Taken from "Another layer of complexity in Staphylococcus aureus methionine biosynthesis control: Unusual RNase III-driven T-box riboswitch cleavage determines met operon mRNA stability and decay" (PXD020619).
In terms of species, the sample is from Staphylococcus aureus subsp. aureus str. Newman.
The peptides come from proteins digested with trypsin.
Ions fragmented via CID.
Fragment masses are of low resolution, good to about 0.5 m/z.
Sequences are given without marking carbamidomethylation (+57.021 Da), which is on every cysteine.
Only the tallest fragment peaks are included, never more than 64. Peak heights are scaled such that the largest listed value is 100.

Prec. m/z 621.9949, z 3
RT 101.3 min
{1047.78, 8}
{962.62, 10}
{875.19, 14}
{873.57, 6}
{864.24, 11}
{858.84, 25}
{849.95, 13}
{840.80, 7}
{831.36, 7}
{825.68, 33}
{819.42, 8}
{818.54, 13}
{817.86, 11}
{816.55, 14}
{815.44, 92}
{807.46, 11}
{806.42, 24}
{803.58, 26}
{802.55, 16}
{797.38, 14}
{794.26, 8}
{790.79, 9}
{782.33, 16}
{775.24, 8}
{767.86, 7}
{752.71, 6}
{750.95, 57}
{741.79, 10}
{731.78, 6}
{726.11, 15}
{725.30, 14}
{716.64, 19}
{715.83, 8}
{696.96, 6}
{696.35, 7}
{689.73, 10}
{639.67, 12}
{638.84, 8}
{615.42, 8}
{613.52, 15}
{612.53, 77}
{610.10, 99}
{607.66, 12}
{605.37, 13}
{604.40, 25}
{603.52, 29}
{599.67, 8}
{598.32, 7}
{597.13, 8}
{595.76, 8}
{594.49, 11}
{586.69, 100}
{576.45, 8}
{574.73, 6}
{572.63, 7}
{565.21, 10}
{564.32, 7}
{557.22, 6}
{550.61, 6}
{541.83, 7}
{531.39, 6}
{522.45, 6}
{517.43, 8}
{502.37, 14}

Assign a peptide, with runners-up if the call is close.
FSEFEK[Label:13C(6)15N(2)]GEVSTLFTVK[Label:13C(6)15N(2)]
Confidence in the match: 0.99

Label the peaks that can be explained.
502.37 = y4, 531.39 = b9++, 615.42 = y5, 716.64 = y6, 750.95 = y13++, 803.58 = y7, 815.44 = y14++ or b7-H2O, 962.62 = b8

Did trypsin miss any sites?
No missed cleavages.